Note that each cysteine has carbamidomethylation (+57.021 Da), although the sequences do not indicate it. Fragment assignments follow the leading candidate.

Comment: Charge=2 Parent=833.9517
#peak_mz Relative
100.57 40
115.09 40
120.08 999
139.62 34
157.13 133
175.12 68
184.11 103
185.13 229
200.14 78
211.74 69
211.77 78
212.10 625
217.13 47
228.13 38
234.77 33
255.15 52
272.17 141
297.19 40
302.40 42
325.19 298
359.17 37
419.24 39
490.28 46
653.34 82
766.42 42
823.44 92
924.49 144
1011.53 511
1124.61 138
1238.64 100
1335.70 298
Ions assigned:
ion	m/z
y1+	175.12
y2+	272.17
y3+	419.24
y4+	490.28
y5+	653.34
y6+	766.42
y7+	823.44
y8+	924.49
y9+	1011.53
y10+	1124.61
y11+	1238.64
y12+	1335.70
b2+	185.13
y2-NH3+	255.15
a2+	157.13
int. PN-CO	184.11
int. NI-CO	200.14
int. PN	212.10
int. NI	228.13
int. PNI	325.19
int. FPN	359.17
imm(F)	120.08
Hits:
1. LAFPNISTGIYAFPR (secure, 99%)
Mods: none; Precursor mass error: +0.6 ppm; Bond coverage: 13 of 14; Observed mass: 1665.889 Da; Residues the ladder does not order: L1-A2

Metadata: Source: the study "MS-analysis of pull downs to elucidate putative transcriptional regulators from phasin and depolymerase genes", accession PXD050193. Biological source: Cupriavidus necator H16. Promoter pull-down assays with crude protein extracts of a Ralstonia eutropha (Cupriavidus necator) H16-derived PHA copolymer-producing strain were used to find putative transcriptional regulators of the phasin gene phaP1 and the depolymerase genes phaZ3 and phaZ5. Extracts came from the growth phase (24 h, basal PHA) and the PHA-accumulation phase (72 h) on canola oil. Sample details: strain: Re2058/pCB113 (derived from H16); material: promoter pull-down eluate from crude protein extract; medium: mineral salts medium with canola oil and urea; treatment: promoter DNA pull-down. Digestion of the proteins employed trypsin. Tandem mass spectra were obtained on Q Exactive HF. Multiply charged fragments may be listed at their singly charged m/z, since the data were charge-deconvoluted.